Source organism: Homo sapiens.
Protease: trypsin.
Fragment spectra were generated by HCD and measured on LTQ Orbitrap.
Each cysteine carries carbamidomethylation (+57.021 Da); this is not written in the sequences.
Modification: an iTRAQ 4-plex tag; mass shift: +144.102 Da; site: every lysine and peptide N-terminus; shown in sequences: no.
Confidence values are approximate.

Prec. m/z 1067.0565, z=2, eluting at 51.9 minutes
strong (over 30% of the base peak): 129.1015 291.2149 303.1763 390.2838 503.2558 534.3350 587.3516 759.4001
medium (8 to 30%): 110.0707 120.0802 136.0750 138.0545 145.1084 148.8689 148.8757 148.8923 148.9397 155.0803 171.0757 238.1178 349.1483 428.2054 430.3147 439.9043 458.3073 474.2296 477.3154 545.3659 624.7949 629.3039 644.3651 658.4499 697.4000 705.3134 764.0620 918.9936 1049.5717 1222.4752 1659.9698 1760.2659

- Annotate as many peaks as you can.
  y1 291.2149
y2 390.2838
y3 477.3154
y4 534.3350
y5 697.4000
y9 1049.5717
b3 458.3073
b4 587.3516
b6 759.4001
a3 430.3147
immonium H 110.0707
immonium Y 136.0750
intact tag 145.1084

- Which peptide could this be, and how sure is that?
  {"LSLEGDHSTPPSAYGSVK": "99%"}

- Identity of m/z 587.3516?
  m/z 587.3516: b4, the first 4 residues (LSLE), charge 1+.

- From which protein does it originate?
  Annexin A2 (ANXA2, P07355), residues 11 to 28 (other genes whose proteins hold it: 1).

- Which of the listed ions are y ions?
  y1, y2, y3, y4, y5 and y9.